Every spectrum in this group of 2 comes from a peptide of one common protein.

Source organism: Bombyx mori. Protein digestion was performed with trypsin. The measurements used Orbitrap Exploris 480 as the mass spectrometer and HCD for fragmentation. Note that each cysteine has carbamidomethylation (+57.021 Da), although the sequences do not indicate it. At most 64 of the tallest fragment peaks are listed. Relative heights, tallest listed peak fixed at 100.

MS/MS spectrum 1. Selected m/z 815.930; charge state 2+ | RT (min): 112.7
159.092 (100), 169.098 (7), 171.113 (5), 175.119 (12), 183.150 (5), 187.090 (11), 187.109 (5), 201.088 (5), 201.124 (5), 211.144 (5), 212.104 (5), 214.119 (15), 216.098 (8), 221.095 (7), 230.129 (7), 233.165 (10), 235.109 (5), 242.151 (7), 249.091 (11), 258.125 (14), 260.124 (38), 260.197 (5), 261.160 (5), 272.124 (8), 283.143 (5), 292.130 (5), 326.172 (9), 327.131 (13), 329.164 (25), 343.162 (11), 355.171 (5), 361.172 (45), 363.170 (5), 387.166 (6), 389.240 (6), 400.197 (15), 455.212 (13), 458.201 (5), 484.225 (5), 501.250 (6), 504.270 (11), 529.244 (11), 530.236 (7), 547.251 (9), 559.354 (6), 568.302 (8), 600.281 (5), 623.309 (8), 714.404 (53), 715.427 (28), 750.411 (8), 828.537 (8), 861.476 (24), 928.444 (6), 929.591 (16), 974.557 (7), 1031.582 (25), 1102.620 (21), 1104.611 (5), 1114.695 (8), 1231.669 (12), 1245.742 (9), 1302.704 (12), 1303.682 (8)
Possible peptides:
1. AAWAEAGLFPLDELK [very high]
Assigned peaks: 260.197 (y(2)) | 389.240 (y(3)) | 504.270 (y(4)) | 714.404 (y(6)) | 861.476 (y(7)) | 974.557 (y(8)) | 1031.582 (y(9)) | 1102.620 (y(10)) | 1231.669 (y(11)) | 1302.704 (y(12)) | 329.164 (b(3)) | 400.197 (b(4)) | 529.244 (b(5)) | 600.281 (b(6)) | 501.250 (a(5)) | 171.113 (internal-GL) | 183.150 (internal-PL-CO) | 201.088 (internal-AE) | 211.144 (internal-PL) | 230.129 (internal-AW-CO) | 233.165 (internal-LF-CO) | 242.151 (internal-AGL) | 258.125 (internal-AW) | 261.160 (internal-LF) | 272.124 (internal-AEA) | 326.172 (internal-PLD) | 387.166 (internal-WAE) | 568.302 (internal-PLDEL) | 159.092 (imm W)

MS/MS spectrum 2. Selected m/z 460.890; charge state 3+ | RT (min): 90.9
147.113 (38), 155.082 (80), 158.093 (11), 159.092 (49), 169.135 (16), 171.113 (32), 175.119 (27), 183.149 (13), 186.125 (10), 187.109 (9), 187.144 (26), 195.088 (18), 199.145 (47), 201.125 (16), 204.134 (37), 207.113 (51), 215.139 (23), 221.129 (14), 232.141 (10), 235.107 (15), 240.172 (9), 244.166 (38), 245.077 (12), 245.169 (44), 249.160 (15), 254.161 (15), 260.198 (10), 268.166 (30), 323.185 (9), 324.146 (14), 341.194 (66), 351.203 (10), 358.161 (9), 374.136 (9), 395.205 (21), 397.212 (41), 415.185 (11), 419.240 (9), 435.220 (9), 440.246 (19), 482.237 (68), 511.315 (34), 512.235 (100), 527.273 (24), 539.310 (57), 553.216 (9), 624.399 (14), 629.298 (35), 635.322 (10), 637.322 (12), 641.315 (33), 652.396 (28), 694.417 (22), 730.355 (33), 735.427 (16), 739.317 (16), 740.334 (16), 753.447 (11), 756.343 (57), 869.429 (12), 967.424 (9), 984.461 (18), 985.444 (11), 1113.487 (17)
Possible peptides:
1. PGIEDLDNWHGK [very high]
Assigned peaks: 147.113 (y(1)) | 204.134 (y(2)) | 341.194 (y(3)) | 527.273 (y(4)) | 641.315 (y(5)) | 756.343 (y(6)) | 869.429 (y(7)) | 435.220 (y(7)++) | 984.461 (y(8)) | 1113.487 (y(9)) | 155.082 (b(2)) | 268.166 (b(3)) | 397.212 (b(4)) | 512.235 (b(5)) | 186.125 (y(2)-H2O) | 187.109 (y(2)-NH3) | 323.185 (y(3)-H2O) | 739.317 (y(6)-NH3) | 967.424 (y(8)-NH3) | 240.172 (a(3)) | 171.113 (internal-GI) | 195.088 (internal-HG) | 245.077 (internal-ED) | 324.146 (internal-WH) | 358.161 (internal-IED) | 415.185 (internal-GIED) | 553.216 (internal-DNWH) | 159.092 (imm W)

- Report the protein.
  transketolase (692848, Q2F645).

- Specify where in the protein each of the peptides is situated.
  AAWAEAGLFPLDELK (81-95), PGIEDLDNWHGK (249-260).

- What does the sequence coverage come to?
  covered=27; length=622 residues; coverage=4%